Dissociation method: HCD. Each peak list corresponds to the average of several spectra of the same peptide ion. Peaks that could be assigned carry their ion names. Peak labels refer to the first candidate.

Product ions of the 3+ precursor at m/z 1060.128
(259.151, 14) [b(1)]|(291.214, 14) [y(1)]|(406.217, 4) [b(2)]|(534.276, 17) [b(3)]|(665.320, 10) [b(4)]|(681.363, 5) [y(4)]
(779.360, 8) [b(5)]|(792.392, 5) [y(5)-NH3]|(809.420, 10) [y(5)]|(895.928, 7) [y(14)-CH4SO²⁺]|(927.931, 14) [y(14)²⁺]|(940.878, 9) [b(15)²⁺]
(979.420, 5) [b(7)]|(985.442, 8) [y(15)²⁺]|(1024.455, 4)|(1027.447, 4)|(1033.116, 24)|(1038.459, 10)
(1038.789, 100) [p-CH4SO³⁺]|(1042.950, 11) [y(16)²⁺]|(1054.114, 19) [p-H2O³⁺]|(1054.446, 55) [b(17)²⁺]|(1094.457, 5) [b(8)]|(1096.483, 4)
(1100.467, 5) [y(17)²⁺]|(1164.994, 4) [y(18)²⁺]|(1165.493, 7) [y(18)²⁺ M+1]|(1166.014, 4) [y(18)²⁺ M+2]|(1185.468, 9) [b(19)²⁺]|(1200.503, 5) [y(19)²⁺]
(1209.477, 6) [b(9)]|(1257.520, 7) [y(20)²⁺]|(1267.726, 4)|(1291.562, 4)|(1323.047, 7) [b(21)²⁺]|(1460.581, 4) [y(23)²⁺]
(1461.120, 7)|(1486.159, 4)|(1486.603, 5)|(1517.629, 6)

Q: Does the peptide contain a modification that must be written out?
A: Yes, namely an iTRAQ 4-plex tag on the N-terminus, oxidation on M18 and an iTRAQ 4-plex tag on K24.

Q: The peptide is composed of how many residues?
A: Residue count: 24.

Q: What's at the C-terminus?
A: The residue is lysine (K).

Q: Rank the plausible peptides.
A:
* [+144.1021]-NFQMNAEDDDNNRGDINM[+15.9949]DQFNEK[+144.1021] (prob. 0.99)

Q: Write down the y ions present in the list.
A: y1, y4, y5, y14, y15, y16, y17, y18, y19, y20 and y23.